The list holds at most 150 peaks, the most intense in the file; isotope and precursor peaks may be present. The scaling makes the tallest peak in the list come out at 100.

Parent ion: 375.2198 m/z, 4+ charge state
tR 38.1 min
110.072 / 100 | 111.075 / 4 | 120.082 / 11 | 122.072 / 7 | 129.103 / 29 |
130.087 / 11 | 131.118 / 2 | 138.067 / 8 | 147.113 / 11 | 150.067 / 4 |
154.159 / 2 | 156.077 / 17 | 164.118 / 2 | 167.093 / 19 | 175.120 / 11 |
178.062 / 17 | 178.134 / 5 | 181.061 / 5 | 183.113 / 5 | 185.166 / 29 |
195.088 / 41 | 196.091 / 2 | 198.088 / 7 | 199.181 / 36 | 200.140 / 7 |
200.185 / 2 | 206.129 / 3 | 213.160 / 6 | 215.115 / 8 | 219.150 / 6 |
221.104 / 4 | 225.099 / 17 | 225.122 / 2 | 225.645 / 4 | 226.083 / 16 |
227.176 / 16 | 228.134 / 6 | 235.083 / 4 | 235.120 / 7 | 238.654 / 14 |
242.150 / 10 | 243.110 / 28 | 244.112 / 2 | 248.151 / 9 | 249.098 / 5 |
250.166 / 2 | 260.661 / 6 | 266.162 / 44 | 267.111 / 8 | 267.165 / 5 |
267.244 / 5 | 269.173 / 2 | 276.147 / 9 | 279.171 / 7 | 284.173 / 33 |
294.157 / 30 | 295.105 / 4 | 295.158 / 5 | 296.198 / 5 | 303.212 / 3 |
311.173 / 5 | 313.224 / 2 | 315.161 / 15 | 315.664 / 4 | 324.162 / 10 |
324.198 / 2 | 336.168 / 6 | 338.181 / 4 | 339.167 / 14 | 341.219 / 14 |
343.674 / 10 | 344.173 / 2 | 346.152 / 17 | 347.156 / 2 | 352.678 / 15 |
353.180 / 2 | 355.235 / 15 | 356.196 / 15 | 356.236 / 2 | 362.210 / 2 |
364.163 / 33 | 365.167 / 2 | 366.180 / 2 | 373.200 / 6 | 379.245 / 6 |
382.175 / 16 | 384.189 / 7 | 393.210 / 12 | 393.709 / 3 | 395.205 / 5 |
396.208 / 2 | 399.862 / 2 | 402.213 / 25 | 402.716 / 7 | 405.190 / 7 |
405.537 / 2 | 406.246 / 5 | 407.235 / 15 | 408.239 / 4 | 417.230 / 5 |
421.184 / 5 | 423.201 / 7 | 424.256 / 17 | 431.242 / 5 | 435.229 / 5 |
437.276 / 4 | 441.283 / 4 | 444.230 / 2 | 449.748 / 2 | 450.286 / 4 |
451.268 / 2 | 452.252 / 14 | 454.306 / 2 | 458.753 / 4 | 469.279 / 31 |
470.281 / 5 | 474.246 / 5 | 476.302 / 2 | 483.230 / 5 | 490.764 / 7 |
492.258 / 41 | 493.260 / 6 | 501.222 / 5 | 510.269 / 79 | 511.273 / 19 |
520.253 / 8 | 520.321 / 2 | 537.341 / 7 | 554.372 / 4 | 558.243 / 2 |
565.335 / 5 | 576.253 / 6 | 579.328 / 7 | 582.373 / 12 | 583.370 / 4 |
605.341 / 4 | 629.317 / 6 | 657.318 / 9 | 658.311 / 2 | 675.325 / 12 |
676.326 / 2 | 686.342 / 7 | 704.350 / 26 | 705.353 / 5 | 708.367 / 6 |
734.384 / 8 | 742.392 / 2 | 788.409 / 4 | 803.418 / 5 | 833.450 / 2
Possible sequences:
1. LLQNLLVGHPEHK | 99%
PTMs: none
Calculated monoisotopic mass: 1496.8463 Da
Precursor mass error: +2.5 ppm
Backbone bonds with an ion: 9 of 12
From protein: Hsp70-binding protein 1 (HSPBP1, Q9NZL4)
Residues: 253-265
Protein's organism: Homo sapiens
Precursor neutral mass: 1496.850 Da
Residues whose order the peaks leave open: G8-H9, P10-E11
Peak assignments:
ion	m/z
y1	147.113
y2	284.173
y4	510.269
y6	704.350
y6++	352.678
y7	803.418
y7++	402.213
y8++	458.753
b2	227.176
b3	355.235
b4	469.279
y1-H2O	129.103
y1-NH3	130.087
y2-H2O	266.162
y3-H2O	395.205
y4-H2O	492.258
y5-H2O	629.317
y5-H2O++	315.161
y6-H2O	686.342
y6-H2O++	343.674
y7-H2O++	393.210
y8-H2O++	449.748
b4-H2O	451.268
b4-NH3	452.252
b5-NH3	565.335
a2	199.181
a4	441.283
int VGH	294.157
int NLL	341.219
int HPE-H2O	346.152
int LQN	356.196
int HPE	364.163
int GHPE	421.184
int HPEH	501.222
H immonium	110.072
H immonium M+1	111.075
a2 M+1	200.185
y2-H2O M+1	267.165
int VGH M+1	295.158
y5-H2O++ M+1	315.664
y6-H2O++ M+1	344.173
int HPE-H2O M+1	347.156
y6++ M+1	353.180
b3 M+1	356.236
int HPE M+1	365.167
y7-H2O++ M+1	393.709
y3-H2O M+1	396.208
y7++ M+1	402.716
b4 M+1	470.281
y4-H2O M+1	493.260
y4 M+1	511.273
y6 M+1	705.353

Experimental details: The biological material was derived from Homo sapiens. Fragmentation type: HCD.